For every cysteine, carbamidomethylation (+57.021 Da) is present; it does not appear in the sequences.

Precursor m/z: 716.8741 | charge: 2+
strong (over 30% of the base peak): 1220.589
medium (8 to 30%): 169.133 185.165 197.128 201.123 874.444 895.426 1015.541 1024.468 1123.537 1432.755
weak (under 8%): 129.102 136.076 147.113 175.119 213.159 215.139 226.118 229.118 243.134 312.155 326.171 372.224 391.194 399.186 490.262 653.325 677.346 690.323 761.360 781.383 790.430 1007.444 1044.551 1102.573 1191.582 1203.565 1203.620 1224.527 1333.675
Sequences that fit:
#1 VLPVENQYVSER (confident)
PTMs: none | Chemical formula: C63H101N17O21 | Calculated mass: 1431.7358 Da | Intensity explained: 67% | Precursor neutral mass: 1431.734 Da
Peak identities: 1220.59 y10, 1024.47 y8, 169.13 int PV-CO, 185.17 a2, 895.43 y7, 197.13 int PV, 201.12 int VE-CO, 1123.54 y9, 653.33 y5, 391.19 y3, 1203.57 y10-NH3, 326.17 int PVE, 213.16 b2, 175.12 y1, 229.12 int VE, 490.26 y4, 781.38 y6, 1333.68 y11, 136.08 immonium Y, 1007.44 y8-NH3

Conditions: The sample was prepared from Nicotiana benthamiana. Sample details: material: leaf nuclear fractions and isolated Cajal bodies; extract: fluorescence-activated sorted nuclei and particles, crosslink reversed; method: label-free, Orbitrap Exploris 480, top20 HCD; pooled peak list. The enzyme used for digestion was trypsin. The software merged each recognised isotope cluster into one peak at charge 1.